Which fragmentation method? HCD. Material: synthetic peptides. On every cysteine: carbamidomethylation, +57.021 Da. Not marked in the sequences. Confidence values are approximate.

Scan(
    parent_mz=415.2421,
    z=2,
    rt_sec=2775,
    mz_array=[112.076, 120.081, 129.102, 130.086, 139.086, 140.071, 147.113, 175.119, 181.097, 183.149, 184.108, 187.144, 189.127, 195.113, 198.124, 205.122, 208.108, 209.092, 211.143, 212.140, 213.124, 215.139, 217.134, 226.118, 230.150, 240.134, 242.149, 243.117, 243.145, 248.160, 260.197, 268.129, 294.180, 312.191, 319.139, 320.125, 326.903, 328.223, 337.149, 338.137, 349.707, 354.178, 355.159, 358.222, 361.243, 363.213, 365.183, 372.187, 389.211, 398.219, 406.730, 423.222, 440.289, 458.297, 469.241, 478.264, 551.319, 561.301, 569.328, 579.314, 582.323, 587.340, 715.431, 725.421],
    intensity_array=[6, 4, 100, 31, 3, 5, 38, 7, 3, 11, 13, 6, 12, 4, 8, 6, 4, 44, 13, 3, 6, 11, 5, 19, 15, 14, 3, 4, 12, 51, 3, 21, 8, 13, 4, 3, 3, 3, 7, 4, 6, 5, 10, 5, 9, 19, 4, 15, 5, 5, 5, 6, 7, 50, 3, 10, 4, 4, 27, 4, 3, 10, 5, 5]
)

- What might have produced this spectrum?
  - NKEPLTK - near certain

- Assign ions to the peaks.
  y1-H2O = 129.102; y1-NH3 = 130.086; y1 = 147.113; internal-PL-CO = 183.149; internal-LT-CO = 187.144; internal-PL = 211.143; internal-LT = 215.139; b2-NH3 = 226.118; y2-H2O = 230.150; b2 = 243.145; y2 = 248.160; internal-PLT-H2O = 294.180; internal-PLT = 312.191; y6-NH3++ = 349.707; b3-H2O = 354.178; b3-NH3 = 355.159; y6++ = 358.222; y3 = 361.243; b3 = 372.187; parent-NH3++ = 406.730; y4-H2O = 440.289; y4 = 458.297; b4 = 469.241; y5-H2O = 569.328; b5 = 582.323; y5 = 587.340; y6 = 715.431